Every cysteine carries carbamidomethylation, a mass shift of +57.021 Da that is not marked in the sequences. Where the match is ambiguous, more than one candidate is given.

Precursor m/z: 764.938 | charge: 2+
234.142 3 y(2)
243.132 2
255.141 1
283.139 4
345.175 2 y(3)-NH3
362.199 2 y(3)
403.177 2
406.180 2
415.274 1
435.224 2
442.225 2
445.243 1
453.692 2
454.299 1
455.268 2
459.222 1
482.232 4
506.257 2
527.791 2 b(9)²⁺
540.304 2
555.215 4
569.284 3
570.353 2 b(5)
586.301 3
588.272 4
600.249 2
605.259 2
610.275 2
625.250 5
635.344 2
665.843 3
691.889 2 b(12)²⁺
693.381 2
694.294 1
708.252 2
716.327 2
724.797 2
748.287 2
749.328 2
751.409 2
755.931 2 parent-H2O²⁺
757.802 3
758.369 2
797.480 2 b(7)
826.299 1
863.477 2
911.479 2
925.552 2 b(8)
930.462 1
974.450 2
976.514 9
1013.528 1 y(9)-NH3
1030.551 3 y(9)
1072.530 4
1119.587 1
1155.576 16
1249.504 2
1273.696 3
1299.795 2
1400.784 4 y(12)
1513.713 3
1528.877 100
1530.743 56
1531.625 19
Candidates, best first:
- KKLEAQVQELQSK, 90%
PTMs: none | Explained intensity: 8% | Source protein: Myosin-11 (MYH11, P35749) | Species: Homo sapiens | Measured neutral mass: 1527.861 Da | Residues the ladder does not order: K2-E4, Q6-V7

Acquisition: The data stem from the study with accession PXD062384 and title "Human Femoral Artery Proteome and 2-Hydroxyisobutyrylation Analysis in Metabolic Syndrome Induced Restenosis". This sample is of Homo sapiens origin. The protease used was trypsin. The peptides were measured on timsTOF Pro. Note that fragments of known charge are reported as if singly charged.